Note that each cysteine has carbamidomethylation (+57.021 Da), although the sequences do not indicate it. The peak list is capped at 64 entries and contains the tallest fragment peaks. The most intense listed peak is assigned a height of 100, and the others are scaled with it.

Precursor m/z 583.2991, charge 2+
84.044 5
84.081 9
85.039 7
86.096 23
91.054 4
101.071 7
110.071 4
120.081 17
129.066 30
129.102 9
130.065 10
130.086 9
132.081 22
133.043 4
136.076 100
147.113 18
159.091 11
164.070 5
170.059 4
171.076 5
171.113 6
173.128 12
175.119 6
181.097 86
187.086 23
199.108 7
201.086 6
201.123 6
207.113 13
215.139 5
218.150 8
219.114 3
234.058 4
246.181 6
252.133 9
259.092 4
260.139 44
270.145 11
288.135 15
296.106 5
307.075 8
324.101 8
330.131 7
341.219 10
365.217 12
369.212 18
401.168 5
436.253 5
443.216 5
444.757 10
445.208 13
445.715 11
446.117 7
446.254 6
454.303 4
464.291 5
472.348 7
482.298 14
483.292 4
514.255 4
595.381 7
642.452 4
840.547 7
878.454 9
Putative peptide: TWAEEIAFAK (99%)
Elemental formula: C55H80N12O16; Calculated monoisotopic mass: 1164.5815 Da; Measured neutral mass: 1164.584 Da; Stretches of unproven order: T1-W2, A3-I6
Annotated peaks:
84.044 5 immonium E-H2O
84.081 9 immonium K-NH3
85.039 7 ?
86.096 23 immonium L/I
91.054 4 ?
101.071 7 ?
110.071 4 ?
120.081 17 immonium F
129.066 30 ?
129.102 9 y1-H2O
130.065 10 ?
130.086 9 y1-NH3
132.081 22 ?
133.043 4 ?
136.076 100 ?
147.113 18 y1
159.091 11 immonium W
164.070 5 ?
170.059 4 ?
171.076 5 ?
171.113 6 ?
173.128 12 ?
175.119 6 ?
181.097 86 ?
187.086 23 ?
199.108 7 ?
201.086 6 ?
201.123 6 y2-NH3
207.113 13 ?
215.139 5 ?
218.150 8 y2
219.114 3 ?
234.058 4 ?
246.181 6 ?
252.133 9 ?
259.092 4 ?
260.139 44 a2
270.145 11 ?
288.135 15 b2
296.106 5 ?
307.075 8 ?
324.101 8 ?
330.131 7 internal-AEE
341.219 10 ?
365.217 12 y3
369.212 18 ?
401.168 5 ?
436.253 5 y4
443.216 5 internal-AEEI
444.757 10 ?
445.208 13 ?
445.715 11 ?
446.117 7 ?
446.254 6 ?
454.303 4 ?
464.291 5 ?
472.348 7 ?
482.298 14 ?
483.292 4 ?
514.255 4 ?
595.381 7 ?
642.452 4 ?
840.547 7 ?
878.454 9 y8

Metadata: The digestion used trypsin. The measurements used Q Exactive as the mass spectrometer and HCD for fragmentation.